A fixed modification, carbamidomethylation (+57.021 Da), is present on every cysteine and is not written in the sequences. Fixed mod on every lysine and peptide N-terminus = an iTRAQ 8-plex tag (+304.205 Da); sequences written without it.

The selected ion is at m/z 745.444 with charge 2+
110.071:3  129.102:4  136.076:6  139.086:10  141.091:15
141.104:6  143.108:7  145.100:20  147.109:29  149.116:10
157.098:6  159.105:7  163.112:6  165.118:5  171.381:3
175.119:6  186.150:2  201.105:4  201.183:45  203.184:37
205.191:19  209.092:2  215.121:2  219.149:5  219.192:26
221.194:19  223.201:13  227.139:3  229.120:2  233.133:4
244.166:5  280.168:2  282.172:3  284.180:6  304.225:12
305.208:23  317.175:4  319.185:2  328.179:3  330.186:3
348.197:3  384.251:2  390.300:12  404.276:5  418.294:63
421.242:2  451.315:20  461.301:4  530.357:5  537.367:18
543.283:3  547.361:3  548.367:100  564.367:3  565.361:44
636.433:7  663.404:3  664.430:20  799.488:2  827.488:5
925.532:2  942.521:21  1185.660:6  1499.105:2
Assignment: LFVYDPK (99%)
PTMs: only the fixed ones
Calculated monoisotopic mass: 1488.8802 Da
Share of listed intensity explained: 46%
Cleavages seen: 6 of 6
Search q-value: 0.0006
Fragment assignments:
136.08 → immonium Y
305.21 → whole tag
390.30 → a1
418.29 → b1
451.32 → y1
530.36 → y2-H2O
537.37 → a2
548.37 → y2
565.36 → b2
636.43 → a3
664.43 → b3
827.49 → b4
925.53 → y5
942.52 → b5

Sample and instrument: Biological source: Capra hircus. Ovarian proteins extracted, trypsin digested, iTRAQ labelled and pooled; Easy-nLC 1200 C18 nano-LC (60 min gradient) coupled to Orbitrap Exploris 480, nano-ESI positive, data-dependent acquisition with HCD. Recorded for this sample: strain: Anhui white goat; material: ovary; itraq mix: prepubertal and pubertal ovaries. Peptides were produced with trypsin as the protease.